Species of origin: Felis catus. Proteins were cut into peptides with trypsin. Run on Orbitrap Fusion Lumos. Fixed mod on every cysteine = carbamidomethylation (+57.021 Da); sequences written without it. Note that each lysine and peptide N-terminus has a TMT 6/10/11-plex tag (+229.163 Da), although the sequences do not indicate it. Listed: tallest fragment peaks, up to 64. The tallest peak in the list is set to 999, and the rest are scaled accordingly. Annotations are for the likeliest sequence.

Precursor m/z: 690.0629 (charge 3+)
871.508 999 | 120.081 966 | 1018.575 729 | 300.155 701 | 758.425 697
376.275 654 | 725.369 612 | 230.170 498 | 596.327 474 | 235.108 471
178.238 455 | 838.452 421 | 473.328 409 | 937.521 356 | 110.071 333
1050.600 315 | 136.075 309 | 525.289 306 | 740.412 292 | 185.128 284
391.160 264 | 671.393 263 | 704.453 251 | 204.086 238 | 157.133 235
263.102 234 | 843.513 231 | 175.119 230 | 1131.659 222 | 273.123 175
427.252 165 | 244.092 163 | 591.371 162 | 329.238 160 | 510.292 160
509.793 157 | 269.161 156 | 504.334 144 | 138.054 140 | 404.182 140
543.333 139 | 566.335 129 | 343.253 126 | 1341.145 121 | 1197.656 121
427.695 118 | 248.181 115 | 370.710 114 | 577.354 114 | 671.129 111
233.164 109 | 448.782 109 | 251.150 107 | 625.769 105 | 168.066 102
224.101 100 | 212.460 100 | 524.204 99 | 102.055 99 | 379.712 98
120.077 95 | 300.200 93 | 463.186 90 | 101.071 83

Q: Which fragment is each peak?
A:
175.119,y1
525.289,y5
596.327,y6
725.369,y7
838.452,y8
937.521,y9
1050.600,y10
329.238,b1
671.393,b4
758.425,b5
871.508,b6
1018.575,b7
1131.659,b8
740.412,b5-18
843.513,a6
102.055,immonium E
110.071,immonium H
120.081,immonium F
230.170,tag ion

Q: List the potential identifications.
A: VNIDSIFIVLEAGVGHR
Reliability: confident

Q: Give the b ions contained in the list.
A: b1, b4, b5, b6, b7 and b8.